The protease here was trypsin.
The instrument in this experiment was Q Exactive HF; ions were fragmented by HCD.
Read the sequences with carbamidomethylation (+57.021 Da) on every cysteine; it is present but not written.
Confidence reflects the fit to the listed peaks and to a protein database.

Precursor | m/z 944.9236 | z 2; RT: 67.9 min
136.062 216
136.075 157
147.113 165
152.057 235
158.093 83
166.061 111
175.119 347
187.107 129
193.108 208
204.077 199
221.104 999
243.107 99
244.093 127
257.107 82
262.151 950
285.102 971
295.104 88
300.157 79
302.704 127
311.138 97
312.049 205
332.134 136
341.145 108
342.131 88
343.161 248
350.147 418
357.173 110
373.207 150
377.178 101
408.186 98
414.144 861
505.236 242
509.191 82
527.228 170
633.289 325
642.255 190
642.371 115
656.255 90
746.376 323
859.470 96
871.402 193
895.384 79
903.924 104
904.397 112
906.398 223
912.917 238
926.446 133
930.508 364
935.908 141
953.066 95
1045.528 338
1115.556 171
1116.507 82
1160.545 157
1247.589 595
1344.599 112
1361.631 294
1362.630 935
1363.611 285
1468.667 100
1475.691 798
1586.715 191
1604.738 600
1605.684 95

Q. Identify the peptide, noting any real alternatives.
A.
#1 M[Oxidation]HELDSDDALLQQDSR (prob. 99%)

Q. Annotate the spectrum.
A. y1-NH3 at 158.093; y1 at 175.119; b2-CH4SO at 221.104; internal-QD at 244.093; a2 at 257.107; y2 at 262.151; b2 at 285.102; internal-DAL at 300.157; b3-CH4SO at 350.147; y3 at 377.178; b3 at 414.144; y4 at 505.236; b4 at 527.228; y5 at 633.289; b5 at 642.255; y6 at 746.376; y7 at 859.470; y15 2+ at 871.402; precursor-CH4SO 2+ at 912.917; y8 at 930.508; precursor-H2O 2+ at 935.908; y9 at 1045.528; y10 at 1160.545; y11 at 1247.589; y12-H2O at 1344.599; y13 at 1475.691; y14-H2O at 1586.715; y14 at 1604.738

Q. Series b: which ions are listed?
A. b2, b3, b4 and b5.